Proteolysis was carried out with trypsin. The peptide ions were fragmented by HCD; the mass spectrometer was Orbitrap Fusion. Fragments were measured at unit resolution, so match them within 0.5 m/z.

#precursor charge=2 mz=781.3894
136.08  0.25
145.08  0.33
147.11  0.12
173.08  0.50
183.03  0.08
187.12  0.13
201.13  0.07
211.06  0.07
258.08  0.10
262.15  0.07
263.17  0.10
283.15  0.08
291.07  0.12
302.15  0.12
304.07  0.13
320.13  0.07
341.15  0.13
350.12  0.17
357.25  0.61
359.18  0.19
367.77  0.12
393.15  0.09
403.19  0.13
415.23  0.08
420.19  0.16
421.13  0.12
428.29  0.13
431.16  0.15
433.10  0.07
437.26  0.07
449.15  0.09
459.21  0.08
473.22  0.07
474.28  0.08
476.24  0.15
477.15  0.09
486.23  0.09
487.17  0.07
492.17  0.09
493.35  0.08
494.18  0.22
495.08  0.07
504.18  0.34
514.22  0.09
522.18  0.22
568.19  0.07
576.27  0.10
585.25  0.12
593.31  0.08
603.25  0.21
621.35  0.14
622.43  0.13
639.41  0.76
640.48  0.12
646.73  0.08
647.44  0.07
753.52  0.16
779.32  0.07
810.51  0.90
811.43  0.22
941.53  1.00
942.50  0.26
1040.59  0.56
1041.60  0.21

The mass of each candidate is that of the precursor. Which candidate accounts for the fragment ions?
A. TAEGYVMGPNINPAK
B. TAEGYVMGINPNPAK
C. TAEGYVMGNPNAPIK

The answer is C, TAEGYVMGNPNAPIK. The b and y ions that match come to 10 for A, 11 for B and 13 for C.

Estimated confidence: secure
Fragment matches: 941.53 [y9]; 810.51 [y8]; 639.41 [y6]; 357.25 [y3]; 1040.59 [y10]; 173.08 [b2]; 504.18 [b5-H2O]; 145.08 [a2]; 942.50 [y9 M+1]; 136.08 [imm(Y)]; 811.43 [y8 M+1]; 494.18 [a5]; 522.18 [b5]; 603.25 [b6-H2O]; 1041.60 [y10 M+1]; 359.18 [b4]; 753.52 [y7]; 621.35 [b6]; 428.29 [y4]; 341.15 [b4-H2O]; 302.15 [b3]; 640.48 [y6 M+1]; 147.11 [y1]; 593.31 [a6]